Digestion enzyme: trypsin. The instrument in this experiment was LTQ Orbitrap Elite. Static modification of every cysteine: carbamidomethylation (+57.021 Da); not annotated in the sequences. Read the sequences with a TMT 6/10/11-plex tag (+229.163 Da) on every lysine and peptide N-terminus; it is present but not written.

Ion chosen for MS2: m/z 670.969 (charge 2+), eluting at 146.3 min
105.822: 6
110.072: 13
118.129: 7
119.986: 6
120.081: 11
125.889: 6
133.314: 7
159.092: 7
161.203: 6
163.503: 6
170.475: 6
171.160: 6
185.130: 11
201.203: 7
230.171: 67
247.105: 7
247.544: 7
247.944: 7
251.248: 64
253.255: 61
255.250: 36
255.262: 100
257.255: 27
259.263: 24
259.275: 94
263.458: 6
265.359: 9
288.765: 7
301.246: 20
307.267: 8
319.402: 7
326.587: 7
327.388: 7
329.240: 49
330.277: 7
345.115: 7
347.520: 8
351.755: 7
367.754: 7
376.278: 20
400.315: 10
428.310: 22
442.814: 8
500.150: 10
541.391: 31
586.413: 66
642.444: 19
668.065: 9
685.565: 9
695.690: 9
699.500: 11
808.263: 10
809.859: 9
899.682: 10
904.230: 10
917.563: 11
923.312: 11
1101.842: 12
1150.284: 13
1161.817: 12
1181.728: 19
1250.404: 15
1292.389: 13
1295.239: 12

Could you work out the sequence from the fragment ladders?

The neutral mass of the precursor (m/z 670.969, 2+) is 1339.923 Da.

Here is the y series, read from the C-terminus and starting from water plus a proton (19.018):
y1 376.278: +357.260 = K(+229.16)
y3 586.413: +210.135 = a gap, perhaps L/I + P
y4 699.500: +113.087 = L/I
Last y -> MH+ (whole peptide): 641.43 = a gap (residues unknown)

b series from the N-terminal end, starting value H+ (1.007):
b1 329.240: +328.233 = V with the terminal +229.16
b2 428.310: +99.070 = V
b3 541.391: +113.081 = L/I
b4 642.444: +101.053 = T

So far the sequence reads VVLTL[210.135]K, with masses in place of the unread parts. Any L could be I.

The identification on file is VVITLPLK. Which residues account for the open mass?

Gap 210.135 -> PL (210.137)
Its calculated mass is 1339.921 Da, and the precursor gives 1339.923.

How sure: 95%
Fragment annotation: 230.17 whole tag; 301.25 a1; 329.24 b1; 376.28 y1; 400.32 a2; 428.31 b2; 541.39 b3; 586.41 y3; 642.44 b4; 699.50 y4